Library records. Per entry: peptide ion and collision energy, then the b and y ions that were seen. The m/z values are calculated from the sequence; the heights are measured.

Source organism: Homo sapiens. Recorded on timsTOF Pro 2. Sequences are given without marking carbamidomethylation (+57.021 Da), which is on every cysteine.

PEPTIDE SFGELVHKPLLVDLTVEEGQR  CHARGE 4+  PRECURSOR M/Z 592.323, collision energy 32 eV
	292.129 = 307 "b3"
	360.199 = 307 "y3"
	421.172 = 150 "b4"
	489.242 = 810 "y4"
	611.353 = 353 "b11++"
	618.284 = 999 "y5"
	633.324 = 235 "b6"
	717.353 = 78 "y6"
	718.401 = 307 "b13++"
	770.383 = 287 "b7"
	818.400 = 157 "y7"
	898.478 = 242 "b8"
	931.484 = 72 "y8"
	1032.554 = 78 "b19++"
	1046.511 = 91 "y9"
	1108.615 = 150 "b10"
	1221.699 = 529 "b11"

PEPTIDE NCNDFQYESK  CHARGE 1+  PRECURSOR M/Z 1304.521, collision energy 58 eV
	275.081 = 175 "b2"
	504.151 = 999 "b4"
	526.251 = 841 "y4"
	651.219 = 456 "b5"
	654.309 = 175 "y5"
	779.278 = 368 "b6"
	801.378 = 421 "y6"
	942.341 = 614 "b7"
	1030.448 = 841 "y8"
	1071.384 = 421 "b8"
	1158.416 = 596 "b9"

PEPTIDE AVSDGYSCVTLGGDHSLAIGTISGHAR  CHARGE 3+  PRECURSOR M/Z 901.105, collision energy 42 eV
	430.193 = 110 "b5"
	440.236 = 431 "y4"
	527.268 = 211 "y5"
	591.833 = 211 "y12++"
	593.257 = 403 "b6"
	640.353 = 293 "y6"
	660.363 = 183 "y13++"
	680.289 = 504 "b7"
	741.400 = 202 "y7"
	746.387 = 834 "y15++"
	774.898 = 412 "y16++"
	798.422 = 422 "y8"
	831.440 = 92 "y17++"
	840.319 = 385 "b8"
	881.963 = 999 "y18++"
	911.506 = 486 "y9"
	931.498 = 504 "y19++"
	939.388 = 119 "b9"
	982.543 = 568 "y10"
	1011.513 = 449 "y20++"
	1055.029 = 578 "y21++"
	1095.627 = 192 "y11"
	1136.561 = 128 "y22++"
	1165.071 = 247 "y23++"
	1182.659 = 202 "y12"
	1222.585 = 367 "y24++"
	1228.579 = 385 "b25++"
	1266.101 = 522 "y25++"
	1519.648 = 211 "b15"

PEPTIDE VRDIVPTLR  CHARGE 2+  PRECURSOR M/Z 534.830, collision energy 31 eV
	371.204 = 599 "b3"
	484.288 = 839 "b4"
	486.303 = 573 "y4"
	583.356 = 999 "b5"
	585.372 = 653 "y5"
	698.456 = 533 "y6"
	781.457 = 826 "b7"
	813.483 = 599 "y7"
	894.541 = 413 "b8"

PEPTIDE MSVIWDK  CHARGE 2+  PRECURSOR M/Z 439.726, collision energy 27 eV
	262.140 = 305 "y2"
	318.148 = 34 "b3"
	431.232 = 146 "b4"
	448.219 = 999 "y3"
	561.303 = 635 "y4"
	660.372 = 501 "y5"
	747.404 = 476 "y6"

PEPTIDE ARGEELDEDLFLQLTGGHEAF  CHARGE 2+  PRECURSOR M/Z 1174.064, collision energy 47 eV
	414.210 = 593 "b4"
	503.225 = 999 "y4"
	617.268 = 156 "y6"
	718.315 = 515 "y7"
	771.363 = 812 "b7"
	900.406 = 156 "b8"
	959.458 = 359 "y9"
	1072.542 = 437 "y10"
	1219.611 = 390 "y11"
	1275.585 = 203 "b11"
	1388.669 = 172 "b12"
	1576.764 = 156 "y14"

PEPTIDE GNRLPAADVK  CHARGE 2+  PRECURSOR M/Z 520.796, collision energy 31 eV
	246.181 = 519 "y2"
	328.173 = 961 "b3"
	361.208 = 746 "y3"
	432.245 = 126 "y4"
	441.257 = 417 "b4"
	538.310 = 734 "b5"
	600.335 = 329 "y6"
	609.347 = 519 "b6"
	680.384 = 126 "b7"
	795.411 = 999 "b8"

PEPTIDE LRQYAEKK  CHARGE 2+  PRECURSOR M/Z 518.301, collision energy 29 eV
	275.208 = 314 "y2"
	398.251 = 342 "b3"
	561.314 = 157 "b4"
	632.352 = 457 "b5"
	761.394 = 885 "b6"
	766.409 = 171 "y6"
	889.489 = 999 "b7"

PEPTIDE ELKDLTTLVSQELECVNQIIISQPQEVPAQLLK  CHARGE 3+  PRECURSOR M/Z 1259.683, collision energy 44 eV
	486.256 = 241 "b4"
	501.340 = 422 "y4"
	669.429 = 999 "y6"
	897.540 = 112 "y8"
	1013.588 = 241 "b9"
	1051.028 = 224 "b18++"
	1122.652 = 362 "y10"
	1164.112 = 86 "b20++"
	1220.654 = 422 "b21++"
	1228.678 = 284 "b11"
	1250.710 = 293 "y11"
	1328.199 = 86 "b23++"
	1337.742 = 344 "y12"
	1450.826 = 207 "y13"
	1488.807 = 86 "y26++"
	1505.276 = 190 "b26++"
	1554.810 = 86 "b27++"
	1563.911 = 172 "y14"

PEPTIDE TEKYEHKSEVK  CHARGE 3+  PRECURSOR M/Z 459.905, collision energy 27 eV
	231.098 = 398 "b2"
	326.153 = 86 "b5++"
	359.193 = 86 "b3"
	375.224 = 265 "y3"
	462.256 = 421 "y4"
	522.256 = 164 "b4"
	566.767 = 999 "b9++"
	574.309 = 484 "y9++"
	590.351 = 109 "y5"
	638.830 = 242 "y10++"
	651.298 = 78 "b5"
	727.410 = 554 "y6"
	856.452 = 78 "y7"
	1019.516 = 328 "y8"

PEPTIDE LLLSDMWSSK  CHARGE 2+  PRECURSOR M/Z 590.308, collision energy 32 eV
	227.175 = 739 "b2"
	321.177 = 999 "y3"
	507.256 = 583 "y4"
	638.297 = 104 "y5"
	753.324 = 656 "y6"
	840.356 = 770 "y7"
	859.438 = 270 "b7"
	953.440 = 947 "y8"
	1066.524 = 250 "y9"